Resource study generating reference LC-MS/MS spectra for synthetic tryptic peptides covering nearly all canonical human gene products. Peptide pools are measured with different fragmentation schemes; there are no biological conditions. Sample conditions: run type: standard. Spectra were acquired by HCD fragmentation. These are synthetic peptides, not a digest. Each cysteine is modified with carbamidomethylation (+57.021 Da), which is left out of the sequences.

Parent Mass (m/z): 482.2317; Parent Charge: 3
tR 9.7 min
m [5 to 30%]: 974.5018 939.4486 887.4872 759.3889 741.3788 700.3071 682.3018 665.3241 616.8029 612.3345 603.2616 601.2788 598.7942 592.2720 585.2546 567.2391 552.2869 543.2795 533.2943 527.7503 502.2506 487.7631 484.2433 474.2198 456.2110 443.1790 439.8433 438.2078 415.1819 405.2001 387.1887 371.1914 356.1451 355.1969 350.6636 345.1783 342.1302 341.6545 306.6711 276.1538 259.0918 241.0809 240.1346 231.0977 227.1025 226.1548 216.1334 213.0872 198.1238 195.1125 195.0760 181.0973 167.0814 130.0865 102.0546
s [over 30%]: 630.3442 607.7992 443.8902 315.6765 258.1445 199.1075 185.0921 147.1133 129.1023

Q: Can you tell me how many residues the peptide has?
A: 12 residues in total.

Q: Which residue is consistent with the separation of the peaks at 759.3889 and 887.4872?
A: Gap 128.0983: lysine (K), residue mass 128.0950.

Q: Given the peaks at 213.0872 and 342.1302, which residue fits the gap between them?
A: The interval measures 129.0430 and matches glutamate (E), residue mass 129.0426.

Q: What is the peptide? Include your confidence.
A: {"DPEESKEPKEEK": 0.99}

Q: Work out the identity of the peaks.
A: 147.1133 y1, 276.1538 y2, 405.2001 y3, 533.2943 y4, 630.3442 y5, 315.6765 y5(2+), 759.3889 y6, 887.4872 y7, 974.5018 y8, 487.7631 y8(2+), 552.2869 y9(2+), 616.8029 y10(2+), 665.3241 y11(2+), 443.8902 y11(3+), 213.0872 b2, 342.1302 b3, 129.1023 y1-H2O, 130.0865 y1-NH3, 258.1445 y2-H2O, 387.1887 y3-H2O, 612.3345 y5-H2O, 306.6711 y5-H2O(2+), 741.3788 y6-H2O, 371.1914 y6-H2O(2+), 543.2795 y9-H2O(2+), 607.7992 y10-H2O(2+), 195.0760 b2-H2O, 185.0921 a2, 198.1238 int SK-H2O, 199.1075 int PE-CO, 216.1334 int SK, 226.1548 int PK, 227.1025 int PE, 231.0977 int EE-CO, 241.0809 int EE-H2O, 259.0918 int EE, 345.1783 int ESK, 355.1969 int KEP, 356.1451 int PEE, 443.1790 int PEES, 474.2198 int EESK, 484.2433 int EPKE, 102.0546 immonium E